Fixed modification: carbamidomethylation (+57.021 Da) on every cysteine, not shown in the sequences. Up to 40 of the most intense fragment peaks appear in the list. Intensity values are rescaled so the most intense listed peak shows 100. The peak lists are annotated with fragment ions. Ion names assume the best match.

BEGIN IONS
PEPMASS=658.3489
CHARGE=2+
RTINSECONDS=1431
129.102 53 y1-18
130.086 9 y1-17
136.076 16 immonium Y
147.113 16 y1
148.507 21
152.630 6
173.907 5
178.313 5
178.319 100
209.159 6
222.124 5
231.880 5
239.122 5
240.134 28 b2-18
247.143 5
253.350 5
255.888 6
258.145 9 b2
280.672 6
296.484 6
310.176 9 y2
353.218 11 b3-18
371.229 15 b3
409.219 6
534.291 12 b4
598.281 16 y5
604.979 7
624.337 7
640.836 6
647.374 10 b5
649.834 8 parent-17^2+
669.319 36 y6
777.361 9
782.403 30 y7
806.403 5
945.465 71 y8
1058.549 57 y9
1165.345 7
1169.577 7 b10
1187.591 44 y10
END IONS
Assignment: KEIYIASNSYK
Probability correct: 0.50
Other possibilities: KELYIASNSYK (confidence 0.50)
The sequence fits with Ile and with Leu.
Precursor neutral mass: 1314.683 Da

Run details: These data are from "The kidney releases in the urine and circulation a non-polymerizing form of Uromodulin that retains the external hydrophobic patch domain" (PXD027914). Sample details: organism: Homo sapiens; method: Orbitrap Fusion Lumos, trypsin digest, EThcD. enzyme=trypsin. Precursor fragmentation: HCD.